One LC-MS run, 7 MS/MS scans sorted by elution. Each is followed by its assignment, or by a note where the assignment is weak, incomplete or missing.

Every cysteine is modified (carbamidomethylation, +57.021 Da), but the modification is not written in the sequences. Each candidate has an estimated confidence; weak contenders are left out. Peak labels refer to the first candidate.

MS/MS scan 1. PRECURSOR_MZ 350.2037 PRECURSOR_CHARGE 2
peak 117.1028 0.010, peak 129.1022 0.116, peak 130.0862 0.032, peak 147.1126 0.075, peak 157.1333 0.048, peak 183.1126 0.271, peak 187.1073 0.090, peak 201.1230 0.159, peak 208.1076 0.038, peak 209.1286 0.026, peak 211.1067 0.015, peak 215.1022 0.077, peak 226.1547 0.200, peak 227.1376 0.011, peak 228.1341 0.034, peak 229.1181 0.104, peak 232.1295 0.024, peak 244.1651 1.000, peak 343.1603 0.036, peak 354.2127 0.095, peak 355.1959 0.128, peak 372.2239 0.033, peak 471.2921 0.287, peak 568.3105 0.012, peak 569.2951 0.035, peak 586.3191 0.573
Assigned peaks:
  147.11 y1 +K
  244.17 y2 +P
  372.22 y3 +Q
  471.29 y4 +V
  586.32 y5 +D
  229.12 b2 +LD
  129.10 y1-H2O
  130.09 y1-NH3
  226.15 y2-H2O
  227.14 y2-NH3
  354.21 y3-H2O
  355.20 y3-NH3
  568.31 y5-H2O
  569.30 y5-NH3
  211.11 b2-H2O
  201.12 a2
  187.11 int. DV-CO
  215.10 int. DV
  228.13 int. VQ
  343.16 int. DVQ
Best candidate: LDVQPK
Match probability: 99%
Cleavages seen: 5 of 5 | Precursor neutral mass: 698.393 Da

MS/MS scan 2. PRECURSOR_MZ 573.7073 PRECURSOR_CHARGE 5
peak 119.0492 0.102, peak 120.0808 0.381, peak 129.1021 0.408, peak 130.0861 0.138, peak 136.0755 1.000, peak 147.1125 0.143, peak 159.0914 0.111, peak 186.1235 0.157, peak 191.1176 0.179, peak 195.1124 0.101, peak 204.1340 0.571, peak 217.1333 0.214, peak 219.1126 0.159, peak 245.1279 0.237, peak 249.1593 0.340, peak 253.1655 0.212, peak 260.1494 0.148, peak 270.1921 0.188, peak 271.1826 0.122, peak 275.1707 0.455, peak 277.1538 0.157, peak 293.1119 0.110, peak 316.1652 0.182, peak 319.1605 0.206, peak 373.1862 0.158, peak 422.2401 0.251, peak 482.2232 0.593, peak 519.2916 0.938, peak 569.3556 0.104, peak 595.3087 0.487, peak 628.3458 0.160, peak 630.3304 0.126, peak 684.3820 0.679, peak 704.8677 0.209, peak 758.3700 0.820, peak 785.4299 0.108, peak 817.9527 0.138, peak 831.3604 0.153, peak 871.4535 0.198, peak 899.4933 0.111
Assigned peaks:
  147.11 y1 +K
  204.13 y2 +G
  275.17 y3 +A
  422.24 y4 +F
  519.29 y5 +P
  260.15 y5++
  270.19 b2 +LR
  569.36 b4 +IW
  684.38 b5 +D
  785.43 b6 +T
  704.87 b11++
  817.95 b13++ +LL
  129.10 y1-H2O
  130.09 y1-NH3
  186.12 y2-H2O
  253.17 b2-NH3
  217.13 int. PF-CO
  245.13 int. PF
  293.11 int. YE
  316.17 int. PFA
  373.19 int. QPF
  120.08 immonium F
  136.08 immonium Y
  159.09 immonium W
Best candidate: LRIWDTTQKEHLLKYEYQPFAGK
Match probability: 99%
Cleavages seen: 11 of 22 | Precursor neutral mass: 2863.500 Da
Another precursor seems to contribute: FATASADGQIYIYDGK, 3+, precursor 573.94. Ions: b2 219.11, y3 319.16, y4 482.22, y5 595.31, y6 758.37, y7 871.45

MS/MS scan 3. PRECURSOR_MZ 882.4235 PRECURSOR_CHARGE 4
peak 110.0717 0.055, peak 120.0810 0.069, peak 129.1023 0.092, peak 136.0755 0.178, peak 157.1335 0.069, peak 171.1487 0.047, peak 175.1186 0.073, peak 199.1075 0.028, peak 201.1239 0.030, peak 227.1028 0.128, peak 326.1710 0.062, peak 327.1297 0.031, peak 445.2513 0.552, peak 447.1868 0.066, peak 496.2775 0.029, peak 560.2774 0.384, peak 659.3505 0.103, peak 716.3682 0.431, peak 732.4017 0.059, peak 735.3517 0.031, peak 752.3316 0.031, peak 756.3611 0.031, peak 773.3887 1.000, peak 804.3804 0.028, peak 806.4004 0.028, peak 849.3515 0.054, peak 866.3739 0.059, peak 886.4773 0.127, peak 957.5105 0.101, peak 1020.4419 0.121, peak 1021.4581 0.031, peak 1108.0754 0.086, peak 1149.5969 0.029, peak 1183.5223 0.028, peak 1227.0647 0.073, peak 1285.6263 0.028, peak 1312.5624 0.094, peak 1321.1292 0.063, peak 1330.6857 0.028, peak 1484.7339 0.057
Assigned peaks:
  175.12 y1 +R
  445.25 y4 +GNV
  560.28 y5 +D
  659.35 y6 +V
  716.37 y7 +G
  773.39 y8 +G
  886.48 y9 +I
  957.51 y10 +A
  1108.08 y23++
  866.37 b7
  1020.44 b9 +PG
  1183.52 b10 +Y
  1312.56 b11 +E
  1321.13 b25++
  756.36 y8-NH3
  849.35 b7-NH3
  1227.06 b23-H2O++
  199.11 int. EP-CO
  201.12 int. SI
  227.10 int. EP
  326.17 int. PEV
  327.13 int. PGGD
  447.19 int. PGYE
  496.28 int. PEVVA
  110.07 immonium H
  120.08 immonium F
  136.08 immonium Y
Best candidate: KCFSIDN(+0.98)PGYEPEVVAVHPGGDTVAIGGVDGNVR
Match probability: 90%
Cleavages seen: 12 of 33 | Precursor neutral mass: 3525.665 Da

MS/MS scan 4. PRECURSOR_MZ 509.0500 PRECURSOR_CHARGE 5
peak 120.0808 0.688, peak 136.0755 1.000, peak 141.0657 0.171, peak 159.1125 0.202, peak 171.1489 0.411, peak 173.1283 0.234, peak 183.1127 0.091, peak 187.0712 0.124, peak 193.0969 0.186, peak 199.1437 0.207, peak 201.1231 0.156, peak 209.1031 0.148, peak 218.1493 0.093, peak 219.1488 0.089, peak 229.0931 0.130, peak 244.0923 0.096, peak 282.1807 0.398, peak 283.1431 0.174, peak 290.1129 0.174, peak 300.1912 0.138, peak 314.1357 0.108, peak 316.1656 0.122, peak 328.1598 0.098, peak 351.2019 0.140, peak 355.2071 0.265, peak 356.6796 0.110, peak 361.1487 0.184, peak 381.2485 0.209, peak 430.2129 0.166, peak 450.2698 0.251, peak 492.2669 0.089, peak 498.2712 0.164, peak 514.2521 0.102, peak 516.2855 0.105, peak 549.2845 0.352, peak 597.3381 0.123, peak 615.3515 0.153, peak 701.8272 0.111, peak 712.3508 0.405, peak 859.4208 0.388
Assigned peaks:
  218.15 y2 +AK
  355.21 y3 +H
  492.27 y4 +H
  549.28 y5 +G
  712.35 y6 +Y
  356.68 y6++
  859.42 y7 +F
  430.21 y7++
  701.83 y12++
  199.14 b2 +VV
  300.19 b3 +T
  201.12 y2-NH3
  282.18 b3-H2O
  381.25 b4-H2O
  615.35 b6-H2O
  171.15 a2
  187.07 int. AD
  209.10 int. HA
  229.09 int. NN
  244.09 int. EN
  328.16 int. NNV
  120.08 immonium F
  136.08 immonium Y
Best candidate: VVTVFSVADGYSENNVFYGHHAK via the M+1 peak
Match probability: 90%
Cleavages seen: 9 of 22 | Precursor neutral mass: 2540.214 Da (M+1 peak)

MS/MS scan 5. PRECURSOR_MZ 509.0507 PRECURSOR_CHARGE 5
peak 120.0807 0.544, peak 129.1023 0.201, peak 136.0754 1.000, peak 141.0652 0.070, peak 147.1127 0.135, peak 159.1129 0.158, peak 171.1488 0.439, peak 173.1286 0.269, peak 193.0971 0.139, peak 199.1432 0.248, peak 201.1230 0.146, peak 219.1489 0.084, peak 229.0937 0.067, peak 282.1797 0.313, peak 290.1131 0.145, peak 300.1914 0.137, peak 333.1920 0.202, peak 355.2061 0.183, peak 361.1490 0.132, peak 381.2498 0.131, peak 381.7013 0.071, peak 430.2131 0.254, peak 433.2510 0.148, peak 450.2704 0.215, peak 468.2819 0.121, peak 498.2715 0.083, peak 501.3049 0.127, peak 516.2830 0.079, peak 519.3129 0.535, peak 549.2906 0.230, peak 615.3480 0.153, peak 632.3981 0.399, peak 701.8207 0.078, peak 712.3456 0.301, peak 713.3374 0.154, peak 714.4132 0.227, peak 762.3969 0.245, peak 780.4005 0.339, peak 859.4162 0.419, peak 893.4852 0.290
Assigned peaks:
  147.11 y1 +K
  355.21 y3 +HA
  549.29 y5 +GH
  712.35 y6 +Y
  859.42 y7 +F
  430.21 y7++
  701.82 y12++
  199.14 b2 +VV
  300.19 b3 +T
  129.10 y1-H2O
  201.12 y2-NH3
  282.18 b3-H2O
  381.25 b4-H2O
  615.35 b6-H2O
  714.41 b7-H2O
  171.15 a2
  229.09 int. NN
  120.08 immonium F
  136.08 immonium Y
Best candidate: VVTVFSVADGYSENNVFYGHHAK via the M+1 peak
Match probability: 90%
Cleavages seen: 8 of 22 | Precursor neutral mass: 2540.217 Da (M+1 peak)

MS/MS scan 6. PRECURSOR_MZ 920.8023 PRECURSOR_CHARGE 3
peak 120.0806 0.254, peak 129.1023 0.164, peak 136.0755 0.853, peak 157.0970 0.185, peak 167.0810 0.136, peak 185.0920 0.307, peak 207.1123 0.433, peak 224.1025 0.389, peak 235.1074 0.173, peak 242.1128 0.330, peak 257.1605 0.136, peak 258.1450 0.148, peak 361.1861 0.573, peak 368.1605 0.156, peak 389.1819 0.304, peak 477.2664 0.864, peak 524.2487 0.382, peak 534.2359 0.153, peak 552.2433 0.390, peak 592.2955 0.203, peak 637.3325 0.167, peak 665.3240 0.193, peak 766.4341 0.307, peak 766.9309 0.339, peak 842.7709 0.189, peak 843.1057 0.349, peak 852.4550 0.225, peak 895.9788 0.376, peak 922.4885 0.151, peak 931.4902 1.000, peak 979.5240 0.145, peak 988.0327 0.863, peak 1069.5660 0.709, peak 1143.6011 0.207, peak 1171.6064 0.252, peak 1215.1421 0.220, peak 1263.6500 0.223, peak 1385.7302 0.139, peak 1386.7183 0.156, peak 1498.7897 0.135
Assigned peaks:
  477.27 y4
  592.30 y5 +D
  766.43 y13++
  852.46 y15++ +GD
  895.98 y16++ +S
  931.49 y17++ +A
  988.03 y18++ +I
  1069.57 y19++ +Y
  1171.61 y21++ +GF
  1263.65 y23++ +PS
  842.77 y23+++
  235.11 b2 +YA
  129.10 y1-H2O
  257.16 y2-H2O
  258.15 y2-NH3
  922.49 y17-H2O++
  979.52 y18-NH3++
  207.11 a2
  157.10 int. PS-CO
  167.08 int. PS-H2O
  185.09 int. PS
  224.10 int. PSG-H2O
  242.11 int. PSG
  368.16 int. GFY
  389.18 int. PSGF
  552.24 int. PSGFY
  665.32 int. PSGFYI
  120.08 immonium F
  136.08 immonium Y
  766.93 y13++ isotope
  843.11 y23+++ isotope
Best candidate: YAPSGFYIASGDVSGKLRIWDTTQK
Match probability: 90%
Cleavages seen: 10 of 24 | Precursor neutral mass: 2759.385 Da

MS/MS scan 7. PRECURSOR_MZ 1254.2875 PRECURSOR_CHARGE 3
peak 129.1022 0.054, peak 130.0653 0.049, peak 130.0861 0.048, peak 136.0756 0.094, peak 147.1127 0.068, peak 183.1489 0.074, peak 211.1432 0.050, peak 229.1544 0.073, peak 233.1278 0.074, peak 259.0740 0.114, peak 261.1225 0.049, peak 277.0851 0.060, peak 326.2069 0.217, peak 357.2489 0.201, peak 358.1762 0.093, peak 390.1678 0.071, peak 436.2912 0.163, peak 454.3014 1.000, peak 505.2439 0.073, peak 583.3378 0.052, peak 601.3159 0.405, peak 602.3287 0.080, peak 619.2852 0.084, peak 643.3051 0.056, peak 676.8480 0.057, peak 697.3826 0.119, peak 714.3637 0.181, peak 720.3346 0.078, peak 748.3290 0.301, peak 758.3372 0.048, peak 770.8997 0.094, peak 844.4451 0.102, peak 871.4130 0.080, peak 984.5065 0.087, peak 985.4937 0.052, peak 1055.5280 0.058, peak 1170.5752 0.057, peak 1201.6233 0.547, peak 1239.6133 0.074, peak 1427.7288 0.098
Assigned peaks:
  147.11 y1 +K
  357.25 y3 +PL
  454.30 y4 +P
  583.34 y5 +E
  697.38 y6 +N
  844.45 y7 +F
  1201.62 y10 +PPY
  601.32 y10++
  211.14 b2 +LP
  871.41 b8
  984.51 b9 +I
  1170.58 b10 +W
  1427.73 b13 +SLG
  129.10 y1-H2O
  130.09 y1-NH3
  436.29 y4-H2O
  1239.61 b11-H2O
  183.15 a2
  233.13 int. PY-CO
  259.07 int. EM(+15.99)-H2O
  261.12 int. PY
  277.09 int. EM(+15.99)
  358.18 int. PPY
  390.17 int. IEM(+15.99)
  505.24 int. PPYF
  619.29 int. PPYFN
  643.31 int. PYGPEV
  748.33 int. PPYFNE
  136.08 immonium Y
Best candidate: LPYGPEVDIWSLGIMVIEM(+15.99)VDGEPPYFNEPPLK
Match probability: 70%
Not ruled out: LPYGPEVDIWSLGIM(+15.99)VIEMVDGEPPYFNEPPLK (prob. 20%)
Positional isomers that this scan does not fully resolve.
Precursor neutral mass: 3759.841 Da

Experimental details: This sample is of Homo sapiens origin. Digestion protease: trypsin. Note that fragmentation was by HCD.